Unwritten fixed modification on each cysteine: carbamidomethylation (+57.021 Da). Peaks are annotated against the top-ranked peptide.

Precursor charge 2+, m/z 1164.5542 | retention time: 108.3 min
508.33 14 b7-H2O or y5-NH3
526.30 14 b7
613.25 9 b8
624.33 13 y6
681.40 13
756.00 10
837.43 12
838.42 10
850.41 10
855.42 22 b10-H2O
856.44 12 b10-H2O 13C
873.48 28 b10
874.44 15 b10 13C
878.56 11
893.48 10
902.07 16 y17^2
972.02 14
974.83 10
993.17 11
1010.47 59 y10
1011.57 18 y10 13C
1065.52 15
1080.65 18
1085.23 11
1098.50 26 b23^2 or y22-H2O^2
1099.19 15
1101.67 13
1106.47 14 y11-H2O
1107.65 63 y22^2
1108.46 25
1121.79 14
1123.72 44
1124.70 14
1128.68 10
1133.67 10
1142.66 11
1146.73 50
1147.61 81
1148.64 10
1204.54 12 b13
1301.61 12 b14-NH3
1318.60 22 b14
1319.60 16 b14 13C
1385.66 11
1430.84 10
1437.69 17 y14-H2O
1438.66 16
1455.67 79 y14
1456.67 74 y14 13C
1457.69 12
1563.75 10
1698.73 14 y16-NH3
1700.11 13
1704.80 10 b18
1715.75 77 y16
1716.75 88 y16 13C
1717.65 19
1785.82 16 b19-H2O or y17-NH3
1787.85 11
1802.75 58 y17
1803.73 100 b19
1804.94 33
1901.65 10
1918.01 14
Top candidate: GGPGSAVSPYPSFNPSSDVAALHN
Est. probability: 90%
PTMs: none
Mass error: +5.2 ppm
Share of listed intensity explained: 60%
Cleavages seen: 8 of 23
Order not fixed by the main ion series: P3-V7, P9-Y10, P11-F13, P15-D18, A20-N24

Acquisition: Sample origin: Canis lupus familiaris. Conditions of this sample: strain: MDCK; material: extracellular vesicles from conditioned medium; medium: MEM with 5% exosome-depleted FBS; extract: ultracentrifugation pellet, tryptic digest. Peptides were produced with trypsin as the protease. Run on LTQ Orbitrap Elite. Fragment m/z values are accurate only to about 0.5.